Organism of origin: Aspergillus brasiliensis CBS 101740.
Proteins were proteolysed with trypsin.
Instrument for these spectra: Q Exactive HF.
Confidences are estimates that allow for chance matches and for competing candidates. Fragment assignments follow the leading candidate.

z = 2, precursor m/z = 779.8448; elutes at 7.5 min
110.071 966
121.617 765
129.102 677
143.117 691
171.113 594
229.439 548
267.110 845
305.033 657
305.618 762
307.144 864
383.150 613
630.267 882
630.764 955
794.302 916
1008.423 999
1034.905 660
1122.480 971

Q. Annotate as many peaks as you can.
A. {"y2": 307.144, "y6": 794.302, "y8": 1008.423, "y9": 1122.480, "y10++": 630.267, "b2": 171.113, "y1-H2O": 129.102, "a2": 143.117, "int. EH": 267.110, "H immonium": 110.071, "y10++ M+1": 630.764}

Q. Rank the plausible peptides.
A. AVEHNTLDENEC[Carbamidomethyl]K 99%

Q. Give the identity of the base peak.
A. The identity of the m/z 1008.423 peak is y8: the last 8 residues (TLDENECK), charge 1+.

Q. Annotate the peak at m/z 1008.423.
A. m/z 1008.423, ion y8, the last 8 residues (TLDENECK), charge 1+.

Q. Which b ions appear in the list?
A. b2.